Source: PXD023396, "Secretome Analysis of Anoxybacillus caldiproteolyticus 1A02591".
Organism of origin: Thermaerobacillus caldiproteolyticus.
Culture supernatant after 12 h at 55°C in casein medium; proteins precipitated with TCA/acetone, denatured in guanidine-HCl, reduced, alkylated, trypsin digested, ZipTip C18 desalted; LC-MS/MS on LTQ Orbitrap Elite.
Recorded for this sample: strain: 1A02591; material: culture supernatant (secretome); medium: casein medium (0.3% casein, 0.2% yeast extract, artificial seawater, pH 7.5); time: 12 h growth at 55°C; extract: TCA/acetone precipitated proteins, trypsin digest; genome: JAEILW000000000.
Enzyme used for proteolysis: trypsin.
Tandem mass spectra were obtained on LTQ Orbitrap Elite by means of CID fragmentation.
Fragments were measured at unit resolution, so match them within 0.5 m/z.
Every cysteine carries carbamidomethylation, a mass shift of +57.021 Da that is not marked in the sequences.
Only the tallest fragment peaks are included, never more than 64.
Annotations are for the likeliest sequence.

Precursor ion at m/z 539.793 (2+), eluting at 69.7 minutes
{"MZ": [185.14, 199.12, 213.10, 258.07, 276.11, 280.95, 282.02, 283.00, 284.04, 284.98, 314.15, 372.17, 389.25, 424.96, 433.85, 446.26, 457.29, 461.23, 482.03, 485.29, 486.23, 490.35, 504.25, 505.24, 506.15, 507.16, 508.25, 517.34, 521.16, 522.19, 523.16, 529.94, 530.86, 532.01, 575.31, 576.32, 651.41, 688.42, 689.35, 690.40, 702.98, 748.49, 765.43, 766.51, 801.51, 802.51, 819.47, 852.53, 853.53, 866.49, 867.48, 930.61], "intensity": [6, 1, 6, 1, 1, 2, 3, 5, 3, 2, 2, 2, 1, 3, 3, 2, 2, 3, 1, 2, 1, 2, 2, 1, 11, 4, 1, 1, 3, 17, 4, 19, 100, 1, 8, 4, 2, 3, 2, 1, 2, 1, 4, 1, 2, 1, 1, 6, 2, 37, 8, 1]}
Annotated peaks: 504.25 = y4, 651.41 = y5 +F, 765.43 = y6 +N, 866.49 = y7 +T, 433.85 = y7^2, 213.10 = b2 +VL, 575.31 = b5 +TNF, 185.14 = a2, 530.86 = precursor-H2O^2, 576.32 = b5 iso1, 766.51 = y6 iso1, 867.48 = y7 iso1
Call: VLTNFDLEK (99%)
Mods: none
Cleavages seen: 4 of 8
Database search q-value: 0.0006
Protein match: Beta-ketoacyl-[acyl-carrier-protein] synthase III (fabH, A0A7V9Z6G1)
Position in protein: 16-24
Precursor neutral mass: 1077.571 Da